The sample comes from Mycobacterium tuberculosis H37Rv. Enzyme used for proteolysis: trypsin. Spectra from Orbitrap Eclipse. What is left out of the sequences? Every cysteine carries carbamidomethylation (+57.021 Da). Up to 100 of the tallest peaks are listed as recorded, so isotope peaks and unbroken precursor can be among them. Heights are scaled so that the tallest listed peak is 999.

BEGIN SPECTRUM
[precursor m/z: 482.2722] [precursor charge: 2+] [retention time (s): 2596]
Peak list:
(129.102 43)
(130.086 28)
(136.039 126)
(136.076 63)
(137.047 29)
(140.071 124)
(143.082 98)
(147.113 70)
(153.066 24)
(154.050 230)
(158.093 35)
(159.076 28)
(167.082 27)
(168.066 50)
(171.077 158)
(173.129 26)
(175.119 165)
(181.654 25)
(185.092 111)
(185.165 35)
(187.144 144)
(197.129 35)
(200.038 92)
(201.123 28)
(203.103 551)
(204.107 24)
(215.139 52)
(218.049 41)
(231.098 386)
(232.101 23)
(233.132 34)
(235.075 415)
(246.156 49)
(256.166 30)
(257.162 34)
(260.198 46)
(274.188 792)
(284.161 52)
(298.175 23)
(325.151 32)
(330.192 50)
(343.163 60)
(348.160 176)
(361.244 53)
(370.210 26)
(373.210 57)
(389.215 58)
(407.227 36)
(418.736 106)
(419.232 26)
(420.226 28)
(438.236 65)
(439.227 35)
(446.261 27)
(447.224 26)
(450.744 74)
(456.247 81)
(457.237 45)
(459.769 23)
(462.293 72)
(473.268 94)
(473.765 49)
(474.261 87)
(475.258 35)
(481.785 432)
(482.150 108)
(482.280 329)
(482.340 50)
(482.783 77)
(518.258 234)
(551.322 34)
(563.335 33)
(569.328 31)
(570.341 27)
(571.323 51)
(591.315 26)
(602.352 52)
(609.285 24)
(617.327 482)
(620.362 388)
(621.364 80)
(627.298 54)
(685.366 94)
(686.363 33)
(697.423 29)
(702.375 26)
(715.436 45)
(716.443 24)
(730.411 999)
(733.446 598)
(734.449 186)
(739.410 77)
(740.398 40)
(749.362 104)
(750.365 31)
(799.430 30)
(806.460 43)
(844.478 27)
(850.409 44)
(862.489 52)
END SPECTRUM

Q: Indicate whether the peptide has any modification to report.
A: Nope.

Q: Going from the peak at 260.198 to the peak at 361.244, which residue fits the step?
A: The gap comes to 101.046. The residue that fits is threonine (T), residue mass 101.048.

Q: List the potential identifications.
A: TELGTTTIK
Chance of being right: 99%

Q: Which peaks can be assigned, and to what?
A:
y1-H2O 129.102
y1-NH3 130.086
y1 147.113
a2 203.103
a2 isotope 204.107
b2 231.098
b2 isotope 232.101
y2 260.198
y3 361.244
internal LGTT 373.210
y4 462.293
precursor-H2O^2+ 473.268
y5 563.335
y6-H2O 602.352
y6 620.362
y6 isotope 621.364
y7-H2O 715.436
y7-H2O isotope 716.443
y7 733.446
y7 isotope 734.449
y8-H2O 844.478
y8 862.489
Another precursor seems to contribute: SM(ox)LVEDVR (2+), giving y1 175.119, b2 235.075, y2 274.188, b3 348.160, y3 389.215, y4 518.258, y5 617.327, y6 730.411